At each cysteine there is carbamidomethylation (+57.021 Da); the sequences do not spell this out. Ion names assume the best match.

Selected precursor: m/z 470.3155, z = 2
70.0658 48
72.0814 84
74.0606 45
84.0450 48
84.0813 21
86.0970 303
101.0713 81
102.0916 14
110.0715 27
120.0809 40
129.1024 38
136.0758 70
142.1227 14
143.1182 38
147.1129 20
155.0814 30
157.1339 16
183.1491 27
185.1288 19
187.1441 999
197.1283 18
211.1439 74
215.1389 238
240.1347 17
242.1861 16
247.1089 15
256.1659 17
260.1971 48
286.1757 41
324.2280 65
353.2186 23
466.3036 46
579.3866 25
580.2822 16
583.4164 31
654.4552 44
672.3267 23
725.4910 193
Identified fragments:
mz,ion
147.1129,y1+
260.1971,y2+
583.4164,y5+
654.4552,y6+
725.4910,y7+
215.1389,b2+
286.1757,b3+
129.1024,y1-H2O+
242.1861,y2-H2O+
197.1283,b2-H2O+
74.0606,a1+
187.1441,a2+
157.1339,int LA-CO
183.1491,int IP-CO
185.1288,int LA
211.1439,int IP
256.1659,int LAA
324.2280,int IPL
353.2186,int AAIP
70.0658,imm P
84.0813,imm K-NH3
86.0970,imm L/I
Best candidate: TLAAIPLLK - 99%
Mods: none
Molecular formula: C45H82N10O11
Calculated monoisotopic mass: 938.6165 Da
Mass error: -0.0 ppm
Share of listed intensity explained: 80%

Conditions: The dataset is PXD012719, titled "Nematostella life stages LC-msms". The sample derives from Nematostella vectensis. For digestion, trypsin was used. Precursors were fragmented using HCD; instrument: Q Exactive.